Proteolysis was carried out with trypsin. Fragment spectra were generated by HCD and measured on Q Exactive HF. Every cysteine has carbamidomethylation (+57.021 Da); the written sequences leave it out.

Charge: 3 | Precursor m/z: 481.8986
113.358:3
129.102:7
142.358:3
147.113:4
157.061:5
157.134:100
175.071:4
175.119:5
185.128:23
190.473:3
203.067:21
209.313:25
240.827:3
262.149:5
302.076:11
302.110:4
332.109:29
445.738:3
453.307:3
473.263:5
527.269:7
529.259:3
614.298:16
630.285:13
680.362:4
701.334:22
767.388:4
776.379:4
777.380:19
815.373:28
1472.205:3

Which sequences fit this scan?
AISDELNSSGHASR (near certain)

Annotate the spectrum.
int SS-H2O 157.06 | a2 157.13 | int SS 175.07 | y1 175.12 | b2 185.13 | int SD 203.07 | y2 262.15 | int SDE 332.11 | y5 527.27 | y10++ 529.26 | y6 614.30 | y12++ 630.29 | y7 701.33 | y8 815.37

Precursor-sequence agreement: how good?
Calculated m/z: 481.8989; error: -0.7 ppm.

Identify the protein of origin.
Ribonuclease J (rnj, A0A3Q8CYS2, Liquorilactobacillus hordei), residues 355 to 368.

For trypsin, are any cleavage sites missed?
Missed cleavages: none.